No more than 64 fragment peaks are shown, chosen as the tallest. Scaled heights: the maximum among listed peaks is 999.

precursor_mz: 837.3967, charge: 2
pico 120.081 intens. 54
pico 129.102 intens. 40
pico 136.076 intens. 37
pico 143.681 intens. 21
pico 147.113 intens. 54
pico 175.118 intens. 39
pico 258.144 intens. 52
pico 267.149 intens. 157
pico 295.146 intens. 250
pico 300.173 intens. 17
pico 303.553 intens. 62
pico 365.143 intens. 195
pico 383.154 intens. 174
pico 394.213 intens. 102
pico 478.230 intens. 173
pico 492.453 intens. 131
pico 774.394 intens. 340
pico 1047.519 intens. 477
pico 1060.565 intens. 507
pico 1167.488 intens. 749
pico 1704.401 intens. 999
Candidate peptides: {"FFVLDEC[+57.0215]DKMLEK": "90%"}
PTMs: carbamidomethylation on C7
Mass error: -3.1 ppm
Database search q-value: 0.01
From protein: RNA helicase (CHLRE_17g719000v5, A8JIJ1)
Protein positions: 187-199
Residues whose order the peaks leave open: D5-E12
Assignments:
120.081,imm. F
129.102,y1-H2O
147.113,y1
258.144,y2-H2O
267.149,a2
295.146,b2
394.213,b3
1167.488,y9

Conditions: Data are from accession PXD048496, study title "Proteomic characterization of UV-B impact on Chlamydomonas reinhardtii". Organism of origin: Chlamydomonas reinhardtii. Sample details: material: cells, membrane-enriched pellet; treatment: UV-B; time: 16 h; medium: High Salt Medium. The enzyme used for digestion was trypsin. Instrument | Q Exactive HF.